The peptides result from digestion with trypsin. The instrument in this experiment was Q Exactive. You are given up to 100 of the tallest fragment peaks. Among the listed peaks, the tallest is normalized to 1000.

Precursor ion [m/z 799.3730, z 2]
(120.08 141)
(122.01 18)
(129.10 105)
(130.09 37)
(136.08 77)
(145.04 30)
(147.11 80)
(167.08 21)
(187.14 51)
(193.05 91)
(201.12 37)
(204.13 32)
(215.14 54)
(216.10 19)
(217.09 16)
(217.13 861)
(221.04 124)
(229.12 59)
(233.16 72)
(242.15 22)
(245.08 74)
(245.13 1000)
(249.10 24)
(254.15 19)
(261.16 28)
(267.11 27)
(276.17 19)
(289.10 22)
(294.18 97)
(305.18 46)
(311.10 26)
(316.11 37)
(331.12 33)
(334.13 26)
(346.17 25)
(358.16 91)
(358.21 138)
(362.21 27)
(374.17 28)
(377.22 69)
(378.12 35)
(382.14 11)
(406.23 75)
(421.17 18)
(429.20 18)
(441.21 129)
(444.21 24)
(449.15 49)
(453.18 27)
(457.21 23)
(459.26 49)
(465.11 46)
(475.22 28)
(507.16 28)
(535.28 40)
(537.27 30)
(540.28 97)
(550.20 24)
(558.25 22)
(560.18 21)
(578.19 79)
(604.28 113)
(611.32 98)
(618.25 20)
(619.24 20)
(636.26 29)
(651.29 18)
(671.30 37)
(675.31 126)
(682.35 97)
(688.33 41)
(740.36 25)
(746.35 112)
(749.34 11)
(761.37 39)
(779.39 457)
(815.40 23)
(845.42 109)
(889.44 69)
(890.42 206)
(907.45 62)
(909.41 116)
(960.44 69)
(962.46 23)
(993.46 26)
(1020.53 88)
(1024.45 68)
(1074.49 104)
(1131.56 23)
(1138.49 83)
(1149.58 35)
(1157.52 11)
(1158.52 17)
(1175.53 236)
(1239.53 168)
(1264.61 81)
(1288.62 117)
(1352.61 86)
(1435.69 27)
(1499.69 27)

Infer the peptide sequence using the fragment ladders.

Neutral mass 1596.731 Da (precursor m/z 799.3730, 2+).

From a start of water plus a proton (19.018), the y ions read from the C-terminal end:
y1 147.11: +128.09 = K
y2 204.13: +57.02 = G
y3 305.18: +101.05 = T
y4 406.23: +101.05 = T
y5 535.28: +129.05 = E
y7 779.39: +244.11 = a gap (could be F + P, or L/I + M, in either order)
y8 907.45: +128.06 = Q
y9 1020.53: +113.08 = L/I
y10 1149.58: +129.05 = E
y11 1264.61: +115.03 = D
Whole peptide (MH+) minus the last y ion: 333.13 = a gap (could be F + W, or M(+15.99) + W, in either order)

With a proton (1.007) as the starting point, the b ladder from the N-terminus reads:
b2 221.04: +220.03 = a gap (could be A + C(+45.99), in either order)
b3 334.13: +113.09 = L/I
b4 449.15: +115.02 = D
b5 578.19: +129.04 = E

Result: [gap 220.03]LDELQ[gap 244.11]ETTGK, incomplete where a mass is shown. Read L as L or I.

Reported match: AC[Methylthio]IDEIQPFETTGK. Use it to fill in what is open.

Gap 220.03 -> AC[Methylthio] (220.034)
Gap 244.11 -> PF (244.121)
The whole peptide comes to 1596.716 Da, against 1596.731 measured.

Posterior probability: 0.90
Fragment matches:
* 147.11 = y1
* 204.13 = y2
* 305.18 = y3
* 406.23 = y4
* 535.28 = y5
* 779.39 = y7
* 907.45 = y8
* 1020.53 = y9
* 1149.58 = y10
* 1264.61 = y11
* 221.04 = b2
* 334.13 = b3
* 449.15 = b4
* 578.19 = b5
* 129.10 = y1-H2O
* 130.09 = y1-NH3
* 761.37 = y7-H2O
* 889.44 = y8-H2O
* 890.42 = y8-NH3
* 1131.56 = y10-H2O
* 316.11 = b3-H2O
* 560.18 = b5-H2O
* 193.05 = a2
* 550.20 = a5
* 358.16 = internal IDE
* 374.17 = internal PFE
* 378.12 = internal C[Methylthio]ID
* 475.22 = internal PFET
* 507.16 = internal C[Methylthio]IDE
* 120.08 = Imm-F